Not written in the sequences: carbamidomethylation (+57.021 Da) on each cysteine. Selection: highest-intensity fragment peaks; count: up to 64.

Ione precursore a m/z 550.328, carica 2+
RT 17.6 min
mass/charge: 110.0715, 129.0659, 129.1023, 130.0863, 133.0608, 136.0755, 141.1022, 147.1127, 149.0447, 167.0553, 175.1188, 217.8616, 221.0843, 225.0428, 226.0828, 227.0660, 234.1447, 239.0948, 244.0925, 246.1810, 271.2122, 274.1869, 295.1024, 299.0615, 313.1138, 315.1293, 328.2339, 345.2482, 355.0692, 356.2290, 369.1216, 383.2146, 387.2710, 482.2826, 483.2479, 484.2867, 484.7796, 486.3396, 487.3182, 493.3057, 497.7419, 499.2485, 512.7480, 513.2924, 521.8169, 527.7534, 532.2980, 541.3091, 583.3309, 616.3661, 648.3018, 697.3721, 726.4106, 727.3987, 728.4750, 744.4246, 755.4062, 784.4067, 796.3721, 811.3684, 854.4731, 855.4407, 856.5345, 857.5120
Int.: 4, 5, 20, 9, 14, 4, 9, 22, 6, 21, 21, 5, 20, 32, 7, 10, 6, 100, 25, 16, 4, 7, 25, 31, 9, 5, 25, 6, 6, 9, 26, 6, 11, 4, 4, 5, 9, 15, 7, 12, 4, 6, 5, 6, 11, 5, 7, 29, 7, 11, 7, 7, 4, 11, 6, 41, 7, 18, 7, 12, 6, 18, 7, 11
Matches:
1. K(+114.04)IQEAAVVK [99%]
Elemental formula: C48H86N14O15
Calculated monoisotopic mass: 1098.6397 Da
Intensity explained: 25%
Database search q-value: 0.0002
Protein: Uncharacterized conserved protein (A0A0F7SU80)
Taxon: Phaffia rhodozyma
Residues whose order the peaks leave open: none
Fragment matches: y(1) at 147.11; y(2) at 246.18; y(3) at 345.25; y(5) at 487.32; y(6) at 616.37; y(7) at 744.42; y(8) at 857.51; b(2) at 356.23; b(3) at 484.29; b(6) at 755.41; b(7) at 854.47; y(1)-H2O at 129.10; y(1)-NH3 at 130.09; y(7)-H2O at 726.41; y(7)-NH3 at 727.40; a(2) at 328.23

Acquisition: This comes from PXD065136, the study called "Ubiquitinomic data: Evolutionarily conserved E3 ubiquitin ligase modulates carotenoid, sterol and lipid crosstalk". Species sampled: Phaffia rhodozyma. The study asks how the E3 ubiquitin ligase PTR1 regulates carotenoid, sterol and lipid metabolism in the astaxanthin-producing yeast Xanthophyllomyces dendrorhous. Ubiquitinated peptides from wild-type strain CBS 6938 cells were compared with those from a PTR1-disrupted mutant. Sample conditions: strain: CBS 6938; genotype: wild type; material: cells; time: 12 h culture; extract: K-ε-GG ubiquitin remnant peptide enrichment. Proteins were cut into peptides with trypsin. MS/MS on Q Exactive HF-X, fragmentation by HCD.